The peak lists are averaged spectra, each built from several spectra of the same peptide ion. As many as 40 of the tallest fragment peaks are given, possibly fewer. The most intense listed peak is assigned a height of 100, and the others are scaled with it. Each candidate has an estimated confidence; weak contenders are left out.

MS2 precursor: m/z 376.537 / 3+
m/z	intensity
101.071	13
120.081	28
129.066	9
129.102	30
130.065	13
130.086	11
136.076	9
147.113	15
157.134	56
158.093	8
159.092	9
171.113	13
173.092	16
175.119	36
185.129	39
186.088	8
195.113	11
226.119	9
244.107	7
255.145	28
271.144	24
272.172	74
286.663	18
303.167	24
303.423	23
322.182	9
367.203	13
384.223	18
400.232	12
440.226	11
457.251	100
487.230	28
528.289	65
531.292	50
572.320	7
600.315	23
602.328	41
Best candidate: DKWGLAGQPR
Match confidence: confident
Elemental formula: C50H78N16O14
Theoretical neutral mass: 1126.5883 Da
Matched intensity: 61%
Backbone bonds with an ion: 6 of 9
Order not shown by the fragments: D1-G4
Identified fragments: 101.07 = Imm-Q; 129.07 = int(AG); 157.13 = int(LA-CO); 158.09 = y1-NH3; 159.09 = Imm-W; 171.11 = int(GL); 175.12 = y1; 185.13 = int(LA); 186.09 = int(GQ); 226.12 = b2-H2O; 244.11 = int(WG); 255.15 = y2-NH3; 272.17 = y2; 400.23 = y3; 440.23 = y4-NH3; 457.25 = y4; 487.23 = b4; 528.29 = y5; 572.32 = a5; 600.32 = b5

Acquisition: The sample was taken from Escherichia coli. The technique used to fragment the peptides was HCD.